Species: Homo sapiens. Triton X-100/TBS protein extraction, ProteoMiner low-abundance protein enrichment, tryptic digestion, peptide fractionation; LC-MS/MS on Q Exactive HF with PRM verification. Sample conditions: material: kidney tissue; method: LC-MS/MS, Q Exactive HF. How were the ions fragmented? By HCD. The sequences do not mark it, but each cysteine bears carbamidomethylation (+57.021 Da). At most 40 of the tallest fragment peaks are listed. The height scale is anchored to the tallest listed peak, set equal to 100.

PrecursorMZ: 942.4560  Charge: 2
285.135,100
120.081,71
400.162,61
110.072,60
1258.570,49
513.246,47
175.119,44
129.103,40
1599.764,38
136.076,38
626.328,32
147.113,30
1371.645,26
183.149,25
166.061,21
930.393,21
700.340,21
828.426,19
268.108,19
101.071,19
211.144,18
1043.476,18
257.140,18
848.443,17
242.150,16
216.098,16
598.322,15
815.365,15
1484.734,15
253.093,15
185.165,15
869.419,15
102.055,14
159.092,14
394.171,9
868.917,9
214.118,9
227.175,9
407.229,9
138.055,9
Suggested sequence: FHDLLSQLDDQYSRF (0.90)
Modifications: none; Calculated monoisotopic mass: 1882.8850 Da; Protein: Signal transducer and activator of transcription 1-alpha/beta (STAT1, P42224); Taxon: Homo sapiens; Neutral mass: 1882.897 Da
Labelled peaks: 285.135 is b(2), 120.081 is immonium F, 400.162 is b(3), 110.072 is immonium H, 1258.570 is y(10), 513.246 is b(4), 1599.764 is y(13), 136.076 is immonium Y, 626.328 is b(5), 1371.645 is y(11), 930.393 is y(7), 700.340 is y(5), 101.071 is immonium Q, 1043.476 is y(8), 257.140 is a(2), 242.150 is int. QL, 216.098 is int. SQ, 815.365 is y(6), 1484.734 is y(12), 253.093 is int. HD, 869.419 is y(14)(2+)+i, 868.917 is y(14)(2+), 227.175 is int. LL